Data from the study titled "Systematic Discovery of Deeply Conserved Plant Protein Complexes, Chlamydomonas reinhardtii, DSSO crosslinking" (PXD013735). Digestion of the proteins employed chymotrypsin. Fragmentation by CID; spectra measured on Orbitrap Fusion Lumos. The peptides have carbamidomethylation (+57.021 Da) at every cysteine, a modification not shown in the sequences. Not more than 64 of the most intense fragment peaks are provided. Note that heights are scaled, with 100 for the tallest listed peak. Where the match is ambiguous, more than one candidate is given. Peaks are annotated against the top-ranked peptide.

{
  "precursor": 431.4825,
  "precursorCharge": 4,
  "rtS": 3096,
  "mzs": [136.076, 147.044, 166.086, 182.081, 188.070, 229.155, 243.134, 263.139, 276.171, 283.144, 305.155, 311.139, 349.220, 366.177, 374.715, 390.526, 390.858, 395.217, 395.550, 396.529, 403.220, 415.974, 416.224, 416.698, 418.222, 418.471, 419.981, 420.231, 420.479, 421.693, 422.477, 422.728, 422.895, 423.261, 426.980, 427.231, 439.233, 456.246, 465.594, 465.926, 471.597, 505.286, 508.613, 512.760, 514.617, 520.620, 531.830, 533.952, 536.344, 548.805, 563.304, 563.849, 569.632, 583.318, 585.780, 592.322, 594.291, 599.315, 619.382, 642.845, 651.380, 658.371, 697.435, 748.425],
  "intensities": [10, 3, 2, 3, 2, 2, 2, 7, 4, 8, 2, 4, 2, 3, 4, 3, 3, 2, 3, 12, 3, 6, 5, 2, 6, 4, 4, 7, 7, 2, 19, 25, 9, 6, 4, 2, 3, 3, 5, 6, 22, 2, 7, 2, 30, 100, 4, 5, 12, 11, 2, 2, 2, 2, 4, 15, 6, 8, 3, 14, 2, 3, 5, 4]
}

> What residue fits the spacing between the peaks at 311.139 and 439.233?
For a gap of 128.094, the match is lysine (K), with residue mass 128.095.

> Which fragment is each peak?
182.081 [y1 +Y], 423.261 [y3 +KL], 536.344 [y4 +I], 748.425 [y6 +PD], 374.715 [y6 2+], 456.246 [y7 2+ +Y], 548.805 [y9 2+ +GK], 592.322 [y10 2+ +S], 395.217 [y10 3+], 642.845 [y11 2+ +T], 471.597 [y12 3+ +K], 520.620 [y13 3+ +F], 311.139 [b2 +YF], 439.233 [b3 +K], 594.291 [b10 2+], 396.529 [b10 3+], 514.617 [b13 3+ +IKL], 583.318 [y10-H2O 2+], 305.155 [b5-H2O 2+], 585.780 [b10-NH3 2+], 283.144 [a2], 426.980 [precursor-H2O 4+], 427.231 [precursor-NH3 4+], 276.171 [int. FK], 136.076 [imm(Y)], 395.550 [y10 3+ 13C]

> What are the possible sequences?
YFKTSGKYPDIKLY [0.99]